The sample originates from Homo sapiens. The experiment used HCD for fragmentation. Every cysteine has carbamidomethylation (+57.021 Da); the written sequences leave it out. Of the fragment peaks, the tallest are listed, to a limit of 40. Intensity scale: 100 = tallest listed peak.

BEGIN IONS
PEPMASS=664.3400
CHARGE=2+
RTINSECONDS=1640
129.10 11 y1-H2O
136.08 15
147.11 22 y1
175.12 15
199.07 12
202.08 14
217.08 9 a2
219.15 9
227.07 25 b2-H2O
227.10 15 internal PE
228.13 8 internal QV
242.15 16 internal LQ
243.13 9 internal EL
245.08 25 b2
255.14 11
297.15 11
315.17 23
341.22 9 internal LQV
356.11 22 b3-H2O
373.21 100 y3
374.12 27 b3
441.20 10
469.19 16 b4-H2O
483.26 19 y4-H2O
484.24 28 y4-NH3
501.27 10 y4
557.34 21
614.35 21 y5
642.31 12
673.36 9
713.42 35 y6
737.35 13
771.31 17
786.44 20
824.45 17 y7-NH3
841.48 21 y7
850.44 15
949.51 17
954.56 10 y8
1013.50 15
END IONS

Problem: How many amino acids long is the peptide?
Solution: 11 residues in total.

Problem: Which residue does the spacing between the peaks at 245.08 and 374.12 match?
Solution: gap=129.04; residue=glutamate (E); residue mass=129.04

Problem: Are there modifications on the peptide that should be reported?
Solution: No, there is none to report.

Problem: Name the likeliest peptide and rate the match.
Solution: EDELQVIQPEK
Est. probability: 0.99

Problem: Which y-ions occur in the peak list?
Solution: y1, y3, y4, y5, y6, y7 and y8.

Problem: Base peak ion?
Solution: The peak at m/z 373.21 comes from y3, that is, the last 3 residues (PEK), charge 1+.